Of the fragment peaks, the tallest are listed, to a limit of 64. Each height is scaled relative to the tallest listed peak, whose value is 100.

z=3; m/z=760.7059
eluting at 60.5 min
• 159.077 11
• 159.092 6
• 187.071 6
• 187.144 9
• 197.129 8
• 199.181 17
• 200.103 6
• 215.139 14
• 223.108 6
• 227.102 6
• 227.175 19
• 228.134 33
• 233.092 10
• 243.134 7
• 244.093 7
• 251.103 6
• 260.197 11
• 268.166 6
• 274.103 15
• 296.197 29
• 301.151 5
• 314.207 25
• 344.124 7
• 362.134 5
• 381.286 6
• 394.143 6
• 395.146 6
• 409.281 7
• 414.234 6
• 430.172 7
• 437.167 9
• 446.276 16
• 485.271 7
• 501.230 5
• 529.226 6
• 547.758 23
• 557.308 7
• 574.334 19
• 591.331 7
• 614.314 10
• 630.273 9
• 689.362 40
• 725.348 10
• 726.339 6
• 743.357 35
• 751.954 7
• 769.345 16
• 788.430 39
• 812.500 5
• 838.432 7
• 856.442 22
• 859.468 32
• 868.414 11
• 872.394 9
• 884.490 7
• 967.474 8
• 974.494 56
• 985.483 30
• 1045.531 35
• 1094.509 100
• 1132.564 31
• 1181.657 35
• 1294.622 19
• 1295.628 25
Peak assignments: 260.197 (y2 +LK), 446.276 (y3 +W), 574.334 (y4 +Q), 689.362 (y5 +D), 788.430 (y6 +V), 859.468 (y7 +A), 974.494 (y8 +D), 1045.531 (y9 +A), 1132.564 (y10 +S), 1295.628 (y11 +Y), 215.139 (b2 +IT), 414.234 (b4 +AQ), 485.271 (b5 +A), 614.314 (b6 +E), 743.357 (b7 +E), 856.442 (b8 +I), 985.483 (b9 +E), 557.308 (y4-17), 197.129 (b2-18), 268.166 (b3-18), 725.348 (b7-18), 838.432 (b8-18), 967.474 (b9-18), 187.144 (a2), 159.077 (internal SA), 187.071 (internal AD), 200.103 (internal AQ), 223.108 (internal YS-28), 233.092 (internal YS-18), 243.134 (internal EI), 244.093 (internal DQ), 251.103 (internal YS), 274.103 (internal SAD), 301.151 (internal TAQ), 430.172 (internal DQW), 437.167 (internal YSAD), 159.092 (imm. W)
Proposed sequence: ITAQAEEIEYSADAVDQWLK
Confidence in the match: very strong
Alternative assignments: none found
Elemental formula: C101H154N24O36
Calculated mass: 2279.0958 Da
Explained intensity: 57%
Cleavages seen: 16 of 19
Source protein: Trigger factor (tig, Q55511)
Species: Synechocystis sp.
Observed mass: 2279.096 Da
Order taken from the database: I1-T2, A3-Q4, L19-K20

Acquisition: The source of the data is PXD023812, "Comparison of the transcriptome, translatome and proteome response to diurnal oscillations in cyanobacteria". This sample is of Synechocystis sp. PCC 6803 substr. GT-I origin. Sample details: strain: PCC 6803 substrain GT-I; material: cells; medium: BG-11; setting: turbidostat photobioreactor, artificial day-night light regime, 7% CO2. Proteins were subjected to digestion with trypsin. MS/MS on Q Exactive HF, fragmentation by HCD.